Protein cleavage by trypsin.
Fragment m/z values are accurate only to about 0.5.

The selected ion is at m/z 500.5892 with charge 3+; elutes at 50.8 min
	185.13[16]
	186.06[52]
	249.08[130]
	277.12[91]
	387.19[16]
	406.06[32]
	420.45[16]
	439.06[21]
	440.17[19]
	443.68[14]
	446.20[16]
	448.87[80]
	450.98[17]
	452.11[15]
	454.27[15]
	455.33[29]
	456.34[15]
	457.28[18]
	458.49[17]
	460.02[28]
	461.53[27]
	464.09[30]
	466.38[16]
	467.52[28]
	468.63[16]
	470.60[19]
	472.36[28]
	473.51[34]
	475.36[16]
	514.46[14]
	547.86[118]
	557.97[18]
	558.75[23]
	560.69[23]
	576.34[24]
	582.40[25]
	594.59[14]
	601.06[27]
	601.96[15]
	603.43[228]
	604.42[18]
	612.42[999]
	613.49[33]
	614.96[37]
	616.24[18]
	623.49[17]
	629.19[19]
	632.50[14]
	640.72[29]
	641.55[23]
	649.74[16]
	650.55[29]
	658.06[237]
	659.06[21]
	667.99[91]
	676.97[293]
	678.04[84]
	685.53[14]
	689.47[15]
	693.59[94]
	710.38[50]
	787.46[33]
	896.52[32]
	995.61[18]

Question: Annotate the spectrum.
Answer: a2 249.08; b2 277.12; b3 406.06; y7++ 448.87; y9++ 547.86; y10-H2O++ 603.43; y10++ 612.42; y11-H2O++ 667.99; y11++ 676.97; y6 710.38; y7 896.52

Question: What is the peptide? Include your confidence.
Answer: FEEVVWSKFNSK
How sure: high, 99%
Also possible: none close

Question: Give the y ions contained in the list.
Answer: y6, y7, y9, y10 and y11.

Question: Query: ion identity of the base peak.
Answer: What appears at m/z 612.42 is y10++, namely the last 10 residues (EVVWSKFNSK), charge 2+.

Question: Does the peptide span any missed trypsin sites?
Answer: Missed cleavages: 1; C-terminal to K8.

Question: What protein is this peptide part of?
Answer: Neuroligin-2 (Nlgn2, Q69ZK9, Mus musculus), residues 565 to 576 (other genes whose proteins hold it: 1).